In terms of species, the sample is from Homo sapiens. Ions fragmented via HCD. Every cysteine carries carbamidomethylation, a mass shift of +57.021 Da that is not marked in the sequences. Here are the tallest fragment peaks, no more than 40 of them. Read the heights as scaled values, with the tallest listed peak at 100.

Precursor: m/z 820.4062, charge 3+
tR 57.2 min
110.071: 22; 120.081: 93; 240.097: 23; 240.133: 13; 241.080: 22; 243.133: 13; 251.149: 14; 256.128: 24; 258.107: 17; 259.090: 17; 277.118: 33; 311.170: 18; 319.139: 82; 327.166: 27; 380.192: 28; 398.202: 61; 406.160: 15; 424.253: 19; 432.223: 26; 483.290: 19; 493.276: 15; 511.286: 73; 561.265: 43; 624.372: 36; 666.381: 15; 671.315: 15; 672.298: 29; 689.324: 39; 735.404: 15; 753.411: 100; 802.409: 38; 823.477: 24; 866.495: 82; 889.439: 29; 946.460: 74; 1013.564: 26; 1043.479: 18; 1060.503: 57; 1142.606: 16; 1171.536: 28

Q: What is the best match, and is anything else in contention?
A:
- SPAAAILELFEEQNGSLQELHY (confidence 99%)

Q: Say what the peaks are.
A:
m/z 110.071: immonium H
m/z 120.081: immonium F
m/z 240.097: internal-EQ-18
m/z 240.133: internal-PAA
m/z 241.080: internal-EE-18
m/z 243.133: internal-LE
m/z 251.149: internal-LH
m/z 256.128: b3
m/z 258.107: internal-EQ
m/z 259.090: internal-EE
m/z 277.118: internal-FE
m/z 311.170: internal-PAAA
m/z 319.139: y2
m/z 327.166: b4
m/z 380.192: b5-18
m/z 398.202: b5
m/z 406.160: internal-FEE
m/z 424.253: internal-PAAAI
m/z 432.223: y3
m/z 483.290: a6
m/z 493.276: b6-18
m/z 511.286: b6
m/z 561.265: y4
m/z 624.372: b7
m/z 671.315: y5-18
m/z 672.298: y5-17
m/z 689.324: y5
m/z 735.404: b8-18
m/z 753.411: b8
m/z 802.409: y6
m/z 866.495: b9
m/z 889.439: y7
m/z 946.460: y8
m/z 1013.564: b10
m/z 1043.479: y9-17
m/z 1060.503: y9
m/z 1142.606: b11
m/z 1171.536: y10-17